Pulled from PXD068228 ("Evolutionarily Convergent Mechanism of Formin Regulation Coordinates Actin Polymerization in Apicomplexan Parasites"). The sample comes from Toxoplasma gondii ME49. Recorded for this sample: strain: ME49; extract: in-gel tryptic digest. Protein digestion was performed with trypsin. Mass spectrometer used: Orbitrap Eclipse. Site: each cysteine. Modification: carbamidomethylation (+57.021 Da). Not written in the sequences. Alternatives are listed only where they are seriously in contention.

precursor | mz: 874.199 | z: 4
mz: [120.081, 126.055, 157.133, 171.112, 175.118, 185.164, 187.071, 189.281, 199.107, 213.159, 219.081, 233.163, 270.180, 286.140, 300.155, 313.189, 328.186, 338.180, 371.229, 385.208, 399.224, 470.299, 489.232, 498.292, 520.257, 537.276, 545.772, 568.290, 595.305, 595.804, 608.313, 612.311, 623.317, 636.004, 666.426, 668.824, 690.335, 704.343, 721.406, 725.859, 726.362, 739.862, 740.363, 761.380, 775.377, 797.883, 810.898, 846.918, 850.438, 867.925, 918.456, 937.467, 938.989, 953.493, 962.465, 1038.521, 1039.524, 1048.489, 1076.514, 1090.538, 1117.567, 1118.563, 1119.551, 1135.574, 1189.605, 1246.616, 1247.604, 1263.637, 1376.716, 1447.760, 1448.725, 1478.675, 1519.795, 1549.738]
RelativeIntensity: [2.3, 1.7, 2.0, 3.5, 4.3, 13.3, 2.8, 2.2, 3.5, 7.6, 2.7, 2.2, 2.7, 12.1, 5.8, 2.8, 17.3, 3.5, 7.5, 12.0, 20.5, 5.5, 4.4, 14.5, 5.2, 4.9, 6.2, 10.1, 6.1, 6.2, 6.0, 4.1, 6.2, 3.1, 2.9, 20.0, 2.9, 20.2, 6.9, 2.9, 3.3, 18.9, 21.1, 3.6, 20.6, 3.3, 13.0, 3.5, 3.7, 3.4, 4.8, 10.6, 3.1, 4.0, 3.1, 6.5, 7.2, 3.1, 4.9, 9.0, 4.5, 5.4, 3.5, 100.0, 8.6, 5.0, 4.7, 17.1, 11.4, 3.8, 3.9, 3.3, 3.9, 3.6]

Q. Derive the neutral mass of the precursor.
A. Subtract 1.00728 from the m/z and multiply the result by 4: 3492.767 Da.

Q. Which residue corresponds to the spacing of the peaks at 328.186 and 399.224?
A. Between the peaks lies a gap of 71.038, matching alanine (A), for which the residue mass is 71.037.

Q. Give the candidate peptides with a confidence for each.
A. VLDAVPPSTHPMTQLVM(ox)AAAALQPTSELAQAYR (prob. 85%) or VLDAVPPSTHPM(ox)TQLVMAAAALQPTSELAQAYR (prob. 15%)

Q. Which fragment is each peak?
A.
- y10, 1135.57
- b4, 399.22
- b3, 328.19
- y11, 1263.64
- b5, 498.29
- a2, 185.16
- internal-DAV, 286.14
- y12, 1376.72
- y8, 937.47
- y10(2+), 568.29
- b2, 213.16
- a4, 371.23
- y9 isotope, 1039.52
- y6, 721.41
- y9, 1038.52
- b12(2+), 623.32
- y5, 608.31
- internal-LDA, 300.16
- a5, 470.30
- y10-H2O isotope, 1118.56
- y4-NH3, 520.26
- y11-NH3, 1246.62
- y4, 537.28
- y10-H2O, 1117.57
- y1, 175.12
- y13, 1447.76
- y7, 850.44
- internal-AV, 171.11
- internal-PT, 199.11
- y2, 338.18
- internal-DA, 187.07
- internal-ALQ, 313.19
- internal-M(ox)A, 219.08

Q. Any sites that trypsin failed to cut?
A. No missed sites.

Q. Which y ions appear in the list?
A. y1, y2, y4, y5, y6, y7, y8, y9, y10, y11, y12 and y13.

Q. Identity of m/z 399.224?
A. The ion b4 accounts for m/z 399.224: the first 4 residues (VLDA), charge 1+.

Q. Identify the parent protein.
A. Citrate synthase (TGME49_268890, S8GIJ1), residues 246 to 278.